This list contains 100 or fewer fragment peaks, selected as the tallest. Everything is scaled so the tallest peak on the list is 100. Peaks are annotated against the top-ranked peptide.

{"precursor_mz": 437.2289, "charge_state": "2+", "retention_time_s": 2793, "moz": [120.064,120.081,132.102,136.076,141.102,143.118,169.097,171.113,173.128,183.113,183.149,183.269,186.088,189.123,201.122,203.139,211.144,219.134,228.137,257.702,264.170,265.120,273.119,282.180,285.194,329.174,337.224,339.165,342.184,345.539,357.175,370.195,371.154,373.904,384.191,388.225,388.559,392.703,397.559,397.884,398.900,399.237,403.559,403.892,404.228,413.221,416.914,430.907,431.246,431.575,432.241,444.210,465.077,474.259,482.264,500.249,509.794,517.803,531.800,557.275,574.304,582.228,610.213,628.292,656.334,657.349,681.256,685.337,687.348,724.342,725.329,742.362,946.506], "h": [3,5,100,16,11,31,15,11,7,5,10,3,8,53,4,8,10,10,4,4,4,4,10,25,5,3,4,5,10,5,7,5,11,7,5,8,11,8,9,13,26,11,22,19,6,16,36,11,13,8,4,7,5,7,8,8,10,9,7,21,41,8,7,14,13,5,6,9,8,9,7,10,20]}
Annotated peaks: 132.102 is y1 | 189.123 is y2 | 169.097 is b2 | 282.180 is b3 | 413.221 is b4 | 500.249 is b5 | 557.275 is b6 | 685.337 is b7 | 742.362 is b8 | 171.113 is y2-H2O | 357.175 is y4-NH3 | 444.210 is y5-NH3 | 687.348 is y7-H2O | 264.170 is b3-H2O | 724.342 is b8-H2O | 725.329 is b8-NH3 | 141.102 is a2 | 273.119 is int(SGQ) | 342.184 is int(PIM)
Rank 1: APIMSGQGL
Estimated probability: 99%
Modified residues: none; Monoisotopic mass: 872.4426 Da; Error: +0.8 ppm; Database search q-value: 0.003; Protein's organism: Homo sapiens; Measured neutral mass: 872.443 Da; Stretches of unproven order: A1-P2

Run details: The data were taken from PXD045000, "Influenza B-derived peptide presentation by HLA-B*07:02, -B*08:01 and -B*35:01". The sample is from Homo sapiens. Conditions of this sample: strain: C1R.B*07:02; material: B-lymphoblastoid cells; genotype: transfected with HLA-B*07:02; treatment: uninfected; extract: HLA class I peptides immunopurified with W6/32 antibody; fraction: pool 5. The peptides were not produced by a protease digestion step. MS instrument: Q Exactive.